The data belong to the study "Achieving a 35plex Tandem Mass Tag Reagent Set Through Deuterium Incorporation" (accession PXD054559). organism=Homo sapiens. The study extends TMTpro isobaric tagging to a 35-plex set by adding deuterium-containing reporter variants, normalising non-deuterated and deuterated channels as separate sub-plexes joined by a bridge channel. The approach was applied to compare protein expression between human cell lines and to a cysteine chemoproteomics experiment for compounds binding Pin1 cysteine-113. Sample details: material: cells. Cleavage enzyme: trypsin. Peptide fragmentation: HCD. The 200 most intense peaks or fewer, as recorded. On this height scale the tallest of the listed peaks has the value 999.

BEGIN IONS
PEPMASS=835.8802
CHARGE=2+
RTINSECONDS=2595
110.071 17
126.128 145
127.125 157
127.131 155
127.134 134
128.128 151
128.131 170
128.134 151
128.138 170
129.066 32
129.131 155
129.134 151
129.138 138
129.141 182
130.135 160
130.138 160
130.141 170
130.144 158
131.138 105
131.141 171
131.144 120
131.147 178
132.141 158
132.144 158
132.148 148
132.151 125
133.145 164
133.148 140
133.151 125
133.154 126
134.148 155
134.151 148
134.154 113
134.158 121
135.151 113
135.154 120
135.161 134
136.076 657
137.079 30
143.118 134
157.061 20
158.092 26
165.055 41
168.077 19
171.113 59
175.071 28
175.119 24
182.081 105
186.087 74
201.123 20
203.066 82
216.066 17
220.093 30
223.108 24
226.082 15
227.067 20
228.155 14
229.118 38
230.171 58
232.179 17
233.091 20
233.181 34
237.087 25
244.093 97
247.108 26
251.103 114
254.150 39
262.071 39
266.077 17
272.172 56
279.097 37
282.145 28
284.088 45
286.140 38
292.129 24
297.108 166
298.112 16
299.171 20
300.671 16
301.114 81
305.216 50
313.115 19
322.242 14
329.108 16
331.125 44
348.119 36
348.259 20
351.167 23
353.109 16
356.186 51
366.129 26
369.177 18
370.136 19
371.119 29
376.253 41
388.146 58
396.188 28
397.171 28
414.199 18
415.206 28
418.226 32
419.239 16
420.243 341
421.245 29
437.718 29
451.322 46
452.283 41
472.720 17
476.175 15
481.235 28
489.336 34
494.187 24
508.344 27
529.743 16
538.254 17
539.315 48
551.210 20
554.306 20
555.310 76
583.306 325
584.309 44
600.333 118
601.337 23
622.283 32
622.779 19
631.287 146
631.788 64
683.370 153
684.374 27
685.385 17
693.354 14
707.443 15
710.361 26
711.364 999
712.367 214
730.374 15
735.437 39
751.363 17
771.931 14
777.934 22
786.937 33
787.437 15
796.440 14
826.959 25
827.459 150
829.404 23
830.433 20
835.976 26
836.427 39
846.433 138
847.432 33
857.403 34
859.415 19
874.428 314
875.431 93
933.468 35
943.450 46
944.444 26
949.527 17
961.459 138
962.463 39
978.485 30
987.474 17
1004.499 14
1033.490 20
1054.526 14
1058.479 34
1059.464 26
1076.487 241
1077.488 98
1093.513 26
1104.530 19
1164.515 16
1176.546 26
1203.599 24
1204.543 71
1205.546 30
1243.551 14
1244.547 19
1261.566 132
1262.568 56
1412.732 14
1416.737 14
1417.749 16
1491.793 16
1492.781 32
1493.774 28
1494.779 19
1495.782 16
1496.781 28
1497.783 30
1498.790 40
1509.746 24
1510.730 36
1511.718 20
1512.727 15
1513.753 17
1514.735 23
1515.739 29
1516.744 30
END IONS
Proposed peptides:
1. [TMTpro]-DYQYSDQGIDY - high
Formula: C68[13C]7H104N14[15N]2O27 | Error: +1.6 ppm | Intensity explained: 79% | Bond coverage: 10 of 10 | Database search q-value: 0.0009 | Protein: Calponin-3 (CNN3, Q15417) | Protein's organism: Homo sapiens | Observed mass: 1669.746 Da | Order taken from the database: none
Peak identities: 182.081 (y1), 297.108 (y2), 420.243 (b1), 583.306 (b2), 711.364 (b3), 874.428 (b4), 961.459 (b5), 1076.487 (b6), 1204.543 (b7), 1261.566 (b8), 279.097 (y2-H2O), 693.354 (b3-H2O), 857.403 (b4-NH3), 943.450 (b5-H2O), 1058.479 (b6-H2O), 1059.464 (b6-NH3), 1243.551 (b8-H2O), 1244.547 (b8-NH3), 555.310 (a2), 683.370 (a3), 846.433 (a4), 933.468 (a5), 1176.546 (a7), 143.118 (internal GI-CO), 158.092 (internal QG-CO), 171.113 (internal GI), 175.071 (internal SD-CO), 186.087 (internal QG), 201.123 (internal ID-CO), 203.066 (internal SD), 223.108 (internal YS-CO), 229.118 (internal ID), 233.091 (internal YS-H2O), 244.093 (internal DQ), 251.103 (internal YS), 286.140 (internal GID), 292.129 (internal YQ), 299.171 (internal QGI), 301.114 (internal DQG), 313.115 (internal SDQ-H2O), 331.125 (internal SDQ), 348.119 (internal YSD-H2O), 366.129 (internal YSD), 388.146 (internal SDQG), 414.199 (internal DQGI), 494.187 (internal QYSD), 136.076 (Y immonium), 305.216 (tag ion), 126.128 (tag reporter), 127.125 (tag reporter), 127.131 (tag reporter), 127.134 (tag reporter), 128.128 (tag reporter), 128.131 (tag reporter), 128.134 (tag reporter), 128.138 (tag reporter), 129.131 (tag reporter), 129.134 (tag reporter), 129.138 (tag reporter), 129.141 (tag reporter), 130.135 (tag reporter), 130.138 (tag reporter), 130.141 (tag reporter), 130.144 (tag reporter), 131.138 (tag reporter), 131.141 (tag reporter), 131.144 (tag reporter), 131.147 (tag reporter), 132.141 (tag reporter), 132.144 (tag reporter), 132.148 (tag reporter), 132.151 (tag reporter), 133.145 (tag reporter), 133.148 (tag reporter), 133.151 (tag reporter), 133.154 (tag reporter), 134.148 (tag reporter), 134.151 (tag reporter), 134.154 (tag reporter), 134.158 (tag reporter), 135.151 (tag reporter), 135.154 (tag reporter), 135.161 (tag reporter), 137.079 (Y immonium 13C), 298.112 (y2 13C), 421.245 (b1 13C), 584.309 (b2 13C), 684.374 (a3 13C), 712.367 (b3 13C), 847.432 (a4 13C), 875.431 (b4 13C), 962.463 (b5 13C), 1077.488 (b6 13C), 1205.546 (b7 13C), 1262.568 (b8 13C)